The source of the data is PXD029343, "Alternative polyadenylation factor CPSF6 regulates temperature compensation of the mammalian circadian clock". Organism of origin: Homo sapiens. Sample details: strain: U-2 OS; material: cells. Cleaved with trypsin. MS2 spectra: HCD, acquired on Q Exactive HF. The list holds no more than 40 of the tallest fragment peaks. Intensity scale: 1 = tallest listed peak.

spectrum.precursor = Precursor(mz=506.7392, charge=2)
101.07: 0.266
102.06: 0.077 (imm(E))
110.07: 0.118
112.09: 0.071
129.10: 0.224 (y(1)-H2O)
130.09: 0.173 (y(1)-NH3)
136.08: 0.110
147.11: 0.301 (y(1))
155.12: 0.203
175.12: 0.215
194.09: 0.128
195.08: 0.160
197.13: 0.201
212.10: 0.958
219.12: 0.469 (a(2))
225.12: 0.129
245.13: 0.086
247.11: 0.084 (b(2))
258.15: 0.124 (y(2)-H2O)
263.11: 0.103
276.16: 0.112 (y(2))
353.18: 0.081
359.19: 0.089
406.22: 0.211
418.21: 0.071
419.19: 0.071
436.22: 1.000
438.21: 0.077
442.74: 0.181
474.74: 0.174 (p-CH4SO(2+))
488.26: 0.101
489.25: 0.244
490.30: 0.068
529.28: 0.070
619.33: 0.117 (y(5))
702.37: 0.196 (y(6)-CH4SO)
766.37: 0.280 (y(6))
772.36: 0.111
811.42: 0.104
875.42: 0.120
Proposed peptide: M[Oxidation]VM[Oxidation]ETIEK - 0.99
Chemical formula: C41H73N9O16S2; Mass error: +2.1 ppm; Precursor neutral mass: 1011.464 Da